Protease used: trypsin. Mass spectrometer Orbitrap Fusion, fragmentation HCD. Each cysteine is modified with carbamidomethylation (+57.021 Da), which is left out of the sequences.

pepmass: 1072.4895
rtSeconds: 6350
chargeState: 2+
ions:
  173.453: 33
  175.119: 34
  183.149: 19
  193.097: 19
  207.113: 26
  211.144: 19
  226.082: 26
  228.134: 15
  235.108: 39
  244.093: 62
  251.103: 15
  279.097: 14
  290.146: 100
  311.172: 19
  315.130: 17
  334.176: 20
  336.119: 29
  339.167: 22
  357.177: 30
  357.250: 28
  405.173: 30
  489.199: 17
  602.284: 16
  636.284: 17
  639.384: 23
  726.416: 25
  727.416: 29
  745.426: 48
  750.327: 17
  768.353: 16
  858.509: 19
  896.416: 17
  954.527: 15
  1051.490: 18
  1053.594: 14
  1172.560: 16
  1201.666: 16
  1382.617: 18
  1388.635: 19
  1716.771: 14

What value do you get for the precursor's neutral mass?
The value is 2142.964 Da, the product of (m/z − 1.00728) and 2.

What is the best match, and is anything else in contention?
{"ENLAGGDVTDYIQSYIN(deam)DR": "near certain"}

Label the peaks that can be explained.
y1+ 175.119 | y2+ 290.146 | y3+ 405.173 | y6+ 768.353 | y7+ 896.416 | y9+ 1172.560 | y11+ 1388.635 | y15+ 1716.771 | b2+ 244.093 | b3+ 357.177 | b2-H2O+ 226.082 | b3-H2O+ 339.167 | internal NL 228.134 | internal SY 251.103 | internal DY 279.097

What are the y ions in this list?
y1, y2, y3, y6, y7, y9, y11 and y15.

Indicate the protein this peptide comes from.
AlgX/AlgJ SGNH hydrolase-like domain-containing protein (HMPREF0397_1937, D5RFF2), residues 45 to 63.